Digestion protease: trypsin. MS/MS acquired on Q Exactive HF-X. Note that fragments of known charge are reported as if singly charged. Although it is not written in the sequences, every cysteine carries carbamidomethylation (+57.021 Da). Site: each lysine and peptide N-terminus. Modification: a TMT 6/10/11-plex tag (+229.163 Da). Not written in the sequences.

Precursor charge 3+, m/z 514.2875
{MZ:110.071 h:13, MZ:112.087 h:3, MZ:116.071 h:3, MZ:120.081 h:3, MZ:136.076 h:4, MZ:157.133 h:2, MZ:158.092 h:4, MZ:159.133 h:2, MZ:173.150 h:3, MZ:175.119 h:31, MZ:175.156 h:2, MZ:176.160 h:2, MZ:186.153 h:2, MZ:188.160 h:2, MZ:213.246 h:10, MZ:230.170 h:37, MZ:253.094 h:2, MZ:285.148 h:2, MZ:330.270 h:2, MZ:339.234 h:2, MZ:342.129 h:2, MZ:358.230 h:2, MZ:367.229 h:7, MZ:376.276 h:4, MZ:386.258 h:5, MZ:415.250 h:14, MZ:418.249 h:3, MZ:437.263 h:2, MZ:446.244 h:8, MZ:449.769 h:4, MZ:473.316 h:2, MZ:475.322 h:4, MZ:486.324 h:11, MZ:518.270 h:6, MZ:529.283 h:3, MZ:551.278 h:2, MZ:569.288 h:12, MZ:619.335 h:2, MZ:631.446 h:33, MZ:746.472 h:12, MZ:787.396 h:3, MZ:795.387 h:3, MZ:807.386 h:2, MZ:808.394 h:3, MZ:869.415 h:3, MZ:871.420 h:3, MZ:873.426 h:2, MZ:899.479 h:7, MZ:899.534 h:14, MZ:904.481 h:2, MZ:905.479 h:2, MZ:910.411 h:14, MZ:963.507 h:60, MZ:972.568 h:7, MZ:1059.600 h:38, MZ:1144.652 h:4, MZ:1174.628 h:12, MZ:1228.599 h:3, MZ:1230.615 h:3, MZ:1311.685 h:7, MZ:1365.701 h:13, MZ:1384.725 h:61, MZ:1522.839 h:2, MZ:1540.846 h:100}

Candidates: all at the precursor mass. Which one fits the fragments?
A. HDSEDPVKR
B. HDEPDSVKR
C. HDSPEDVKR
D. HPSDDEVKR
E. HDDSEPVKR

C
A count of matched b and y ions gives 9 for A, 6 for B, 11 for C, 5 for D and 6 for E.

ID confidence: 99%
Marked peaks: y1 (175.119), y3 (631.446), y4 (746.472), y6 (972.568), y7 (1059.600), y8 (1174.628), b1 (367.229), b3 (569.288), b3²⁺ (285.148), b5 (795.387), b6 (910.411), y1-NH3 (158.092), b3-H2O (551.278), a1 (339.234), precursor (1540.846), int(PED) (342.129), immonium H (110.071), immonium R-NH3 (112.087), tag ion (230.170)